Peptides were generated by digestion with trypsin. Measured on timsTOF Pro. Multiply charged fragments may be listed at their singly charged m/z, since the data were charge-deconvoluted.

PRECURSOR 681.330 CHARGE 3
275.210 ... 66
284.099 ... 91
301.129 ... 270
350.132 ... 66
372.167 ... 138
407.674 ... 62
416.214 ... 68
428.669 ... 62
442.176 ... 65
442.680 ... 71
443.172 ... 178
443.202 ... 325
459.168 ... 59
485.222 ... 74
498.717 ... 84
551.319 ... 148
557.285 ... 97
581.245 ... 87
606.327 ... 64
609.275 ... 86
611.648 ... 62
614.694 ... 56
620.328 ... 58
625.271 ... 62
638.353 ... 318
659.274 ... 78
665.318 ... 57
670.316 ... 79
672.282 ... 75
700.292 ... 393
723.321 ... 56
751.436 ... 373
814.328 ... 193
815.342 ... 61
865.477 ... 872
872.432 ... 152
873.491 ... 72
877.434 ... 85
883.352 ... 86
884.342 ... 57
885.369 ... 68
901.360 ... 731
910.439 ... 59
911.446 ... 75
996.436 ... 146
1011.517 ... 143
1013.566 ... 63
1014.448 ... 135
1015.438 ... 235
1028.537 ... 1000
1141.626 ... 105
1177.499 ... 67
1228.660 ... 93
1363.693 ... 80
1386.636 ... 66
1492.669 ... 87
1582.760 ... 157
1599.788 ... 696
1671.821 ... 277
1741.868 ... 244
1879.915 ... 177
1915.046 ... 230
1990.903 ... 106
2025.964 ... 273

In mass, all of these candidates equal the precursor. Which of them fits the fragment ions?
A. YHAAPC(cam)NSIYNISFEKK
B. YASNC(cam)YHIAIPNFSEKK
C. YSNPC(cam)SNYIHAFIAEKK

Answer: A
Matched b and y ions per candidate: 19 for A, 2 for B and 1 for C.

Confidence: near certain, 99%
Assignments:
y2	275.210
b2	301.129
b3	372.167
b7(2+)	407.674
b8-H2O(2+)	442.176
b8-NH3(2+)	442.680
internal-APC(cam)N	443.172
b4	443.202
internal-PC(cam)NS	459.168
b9-H2O(2+)	498.717
y4	551.319
y10-NH3(2+)	606.327
y5-H2O	620.328
y5	638.353
b6	700.292
y6	751.436
b7	814.328
y7	865.477
b8-H2O	883.352
b8-NH3	884.342
b8	901.360
b9-H2O	996.436
y8-NH3	1011.517
b9	1014.448
y8	1028.537
y9	1141.626
b10	1177.499
y10	1228.660
b12-H2O	1386.636
y13-NH3	1582.760
y13	1599.788
y15	1741.868